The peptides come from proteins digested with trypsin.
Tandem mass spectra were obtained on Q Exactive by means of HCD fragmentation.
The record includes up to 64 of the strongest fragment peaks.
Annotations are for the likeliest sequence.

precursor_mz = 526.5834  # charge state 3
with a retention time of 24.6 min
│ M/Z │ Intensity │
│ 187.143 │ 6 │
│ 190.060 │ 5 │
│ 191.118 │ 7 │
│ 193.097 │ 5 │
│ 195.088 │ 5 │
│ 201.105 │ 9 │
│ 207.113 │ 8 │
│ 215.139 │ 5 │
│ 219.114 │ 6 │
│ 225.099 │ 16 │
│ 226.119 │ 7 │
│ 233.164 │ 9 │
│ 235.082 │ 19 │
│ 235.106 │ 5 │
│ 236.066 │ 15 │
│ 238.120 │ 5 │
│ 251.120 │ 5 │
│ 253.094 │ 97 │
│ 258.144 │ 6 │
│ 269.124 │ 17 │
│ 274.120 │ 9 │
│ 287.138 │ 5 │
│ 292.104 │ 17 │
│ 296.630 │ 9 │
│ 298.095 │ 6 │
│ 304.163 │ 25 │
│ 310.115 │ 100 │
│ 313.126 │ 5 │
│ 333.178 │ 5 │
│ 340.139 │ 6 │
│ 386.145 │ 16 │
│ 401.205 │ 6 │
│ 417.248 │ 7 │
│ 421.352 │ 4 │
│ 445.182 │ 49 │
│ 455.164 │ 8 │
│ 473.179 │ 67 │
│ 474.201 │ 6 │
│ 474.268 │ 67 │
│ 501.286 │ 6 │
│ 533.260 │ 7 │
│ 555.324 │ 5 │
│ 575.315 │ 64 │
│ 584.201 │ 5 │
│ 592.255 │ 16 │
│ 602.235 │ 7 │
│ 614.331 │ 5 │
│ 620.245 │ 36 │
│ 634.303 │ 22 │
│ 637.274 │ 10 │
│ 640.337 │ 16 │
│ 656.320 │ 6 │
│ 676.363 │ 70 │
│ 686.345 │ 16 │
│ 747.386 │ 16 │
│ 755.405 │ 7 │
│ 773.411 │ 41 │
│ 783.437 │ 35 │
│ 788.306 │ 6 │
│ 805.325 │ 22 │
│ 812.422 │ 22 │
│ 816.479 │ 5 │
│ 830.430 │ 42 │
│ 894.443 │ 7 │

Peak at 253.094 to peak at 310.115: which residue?
Peak-to-peak difference 57.021; matches glycine (G), residue mass 57.021.

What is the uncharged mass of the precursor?
1576.728 Da [(m/z − 1.00728) × 3].

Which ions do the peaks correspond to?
[(195.088, "int HG"), (225.099, "a2"), (235.082, "b2-H2O"), (253.094, "b2"), (287.138, "y2-NH3"), (292.104, "b3-H2O"), (304.163, "y2"), (310.115, "b3"), (401.205, "int TGLE"), (417.248, "y3"), (445.182, "a4"), (455.164, "b4-H2O"), (473.179, "b4"), (474.268, "y4"), (575.315, "y5"), (592.255, "a5"), (602.235, "b5-H2O"), (620.245, "b5"), (676.363, "y6"), (755.405, "y7-H2O"), (773.411, "y7"), (788.306, "b7-NH3"), (805.325, "b7"), (812.422, "y8-H2O"), (830.430, "y8")]

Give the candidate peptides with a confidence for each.
1. DHGYFQGPTTGLER (high)

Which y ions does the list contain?
y2, y3, y4, y5, y6, y7 and y8.

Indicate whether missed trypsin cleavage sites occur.
None present.

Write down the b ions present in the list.
b2, b3, b4, b5 and b7.

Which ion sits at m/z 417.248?
m/z 417.248 represents y3, namely the last 3 residues (LER), charge 1+.